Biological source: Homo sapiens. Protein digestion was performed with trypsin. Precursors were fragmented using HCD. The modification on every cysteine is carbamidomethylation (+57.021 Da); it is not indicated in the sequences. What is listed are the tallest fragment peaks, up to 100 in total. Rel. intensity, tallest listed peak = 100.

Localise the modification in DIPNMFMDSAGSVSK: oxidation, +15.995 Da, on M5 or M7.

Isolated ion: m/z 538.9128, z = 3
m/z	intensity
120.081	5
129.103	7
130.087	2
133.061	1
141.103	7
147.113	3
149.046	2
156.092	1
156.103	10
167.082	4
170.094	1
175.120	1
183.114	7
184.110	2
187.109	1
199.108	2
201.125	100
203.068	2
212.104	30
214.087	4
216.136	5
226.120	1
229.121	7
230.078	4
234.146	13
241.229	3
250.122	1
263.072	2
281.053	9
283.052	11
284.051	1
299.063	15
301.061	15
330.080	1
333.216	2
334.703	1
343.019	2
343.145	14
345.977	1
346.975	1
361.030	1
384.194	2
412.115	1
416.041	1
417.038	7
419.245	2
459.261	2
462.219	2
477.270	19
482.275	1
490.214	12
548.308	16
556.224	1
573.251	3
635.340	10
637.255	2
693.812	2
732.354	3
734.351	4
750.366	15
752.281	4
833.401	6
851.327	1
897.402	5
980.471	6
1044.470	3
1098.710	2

When tested against y(9) at 897.402 and y(10) at 1044.470, the placement at M7 holds and the placement at M5 does not. M7 carries the modification: DIPNMFM[+15.9949]DSAGSVSK.

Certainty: high
What each peak is: 120.081 (imm F); 129.103 (y(1)-H2O); 130.087 (y(1)-NH3); 147.113 (y(1)); 184.110 (internal PN-CO); 187.109 (internal SV); 201.125 (a(2)); 203.068 (internal DS); 212.104 (internal PN); 216.136 (y(2)-H2O); 229.121 (b(2)); 234.146 (y(2)); 263.072 (internal M[+15.9949]D); 333.216 (y(3)); 343.145 (internal PNM); 459.261 (y(5)-H2O); 477.270 (y(5)); 490.214 (internal PNMF); 548.308 (y(6)); 635.340 (y(7)); 637.255 (internal PNMFM[+15.9949]); 693.812 (y(13)++); 732.354 (y(8)-H2O); 750.366 (y(8)); 752.281 (internal PNMFM[+15.9949]D); 833.401 (y(9)-CH4SO); 897.402 (y(9)); 980.471 (y(10)-CH4SO); 1044.470 (y(10))